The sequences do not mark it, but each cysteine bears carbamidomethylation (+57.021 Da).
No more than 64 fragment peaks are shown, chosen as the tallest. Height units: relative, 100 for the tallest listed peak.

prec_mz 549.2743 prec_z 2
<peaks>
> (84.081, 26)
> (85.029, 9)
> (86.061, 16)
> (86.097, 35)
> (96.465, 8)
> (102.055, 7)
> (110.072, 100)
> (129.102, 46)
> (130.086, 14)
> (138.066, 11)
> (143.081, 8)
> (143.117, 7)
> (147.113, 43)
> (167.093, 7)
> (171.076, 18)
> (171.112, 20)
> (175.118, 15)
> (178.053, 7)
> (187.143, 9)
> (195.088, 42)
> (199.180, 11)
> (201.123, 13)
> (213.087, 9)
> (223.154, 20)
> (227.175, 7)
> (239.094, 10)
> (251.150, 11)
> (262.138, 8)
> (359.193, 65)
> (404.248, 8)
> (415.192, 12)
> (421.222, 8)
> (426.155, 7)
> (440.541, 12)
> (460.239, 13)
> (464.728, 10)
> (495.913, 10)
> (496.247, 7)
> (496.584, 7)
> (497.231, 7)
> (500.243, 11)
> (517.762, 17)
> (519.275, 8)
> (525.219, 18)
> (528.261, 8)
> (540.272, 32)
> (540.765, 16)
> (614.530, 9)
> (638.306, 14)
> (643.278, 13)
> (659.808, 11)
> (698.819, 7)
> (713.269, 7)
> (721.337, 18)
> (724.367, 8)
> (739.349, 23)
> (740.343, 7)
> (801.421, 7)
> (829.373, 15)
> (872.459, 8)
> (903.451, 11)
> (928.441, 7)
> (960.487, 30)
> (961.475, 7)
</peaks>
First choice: HGCAVITPDK, very high
Precursor error: +0.5 ppm
Protein match: Golgi apparatus protein 1 (WBGene00092438, A0A8R1U4X7)
Species: Pristionchus pacificus
Matched peaks:
<peaks>
> (84.081, 26) = imm(K-NH3)
> (85.029, 9) = none
> (86.061, 16) = none
> (86.097, 35) = imm(L/I)
> (96.465, 8) = none
> (102.055, 7) = none
> (110.072, 100) = imm(H)
> (129.102, 46) = y1-H2O
> (130.086, 14) = y1-NH3
> (138.066, 11) = none
> (143.081, 8) = none
> (143.117, 7) = int(AV-CO)
> (147.113, 43) = y1
> (167.093, 7) = a2
> (171.076, 18) = none
> (171.112, 20) = int(AV)
> (175.118, 15) = none
> (178.053, 7) = none
> (187.143, 9) = none
> (195.088, 42) = b2
> (199.180, 11) = none
> (201.123, 13) = none
> (213.087, 9) = int(PD)
> (223.154, 20) = none
> (227.175, 7) = none
> (239.094, 10) = none
> (251.150, 11) = none
> (262.138, 8) = y2
> (359.193, 65) = y3
> (404.248, 8) = none
> (415.192, 12) = none
> (421.222, 8) = none
> (426.155, 7) = b4
> (440.541, 12) = none
> (460.239, 13) = y4
> (464.728, 10) = none
> (495.913, 10) = none
> (496.247, 7) = none
> (496.584, 7) = none
> (497.231, 7) = a5
> (500.243, 11) = none
> (517.762, 17) = none
> (519.275, 8) = none
> (525.219, 18) = b5
> (528.261, 8) = none
> (540.272, 32) = p-H2O++
> (540.765, 16) = p-NH3++
> (614.530, 9) = none
> (638.306, 14) = b6
> (643.278, 13) = none
> (659.808, 11) = none
> (698.819, 7) = none
> (713.269, 7) = none
> (721.337, 18) = b7-H2O
> (724.367, 8) = none
> (739.349, 23) = b7
> (740.343, 7) = none
> (801.421, 7) = none
> (829.373, 15) = none
> (872.459, 8) = none
> (903.451, 11) = y8
> (928.441, 7) = none
> (960.487, 30) = y9
> (961.475, 7) = none
</peaks>

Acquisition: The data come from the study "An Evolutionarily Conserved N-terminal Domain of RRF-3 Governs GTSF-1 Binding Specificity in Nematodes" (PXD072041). Species listed for the study: Caenorhabditis briggsae and Pristionchus pacificus. The study tests whether the nematode GTSF-1 binds the RNA-dependent RNA polymerase RRF-3, rather than PIWI, across nematode species, and maps the binding domain. Immunoprecipitation with mass spectrometry of GTSF-1 from gravid adult lysates of C. briggsae and P. pacificus was compared with rabbit IgG control pull-downs or gtsf-1 deletion animals, with 4 biological replicates. Proteins were digested with trypsin. Instrument: Q Exactive Plus, HCD.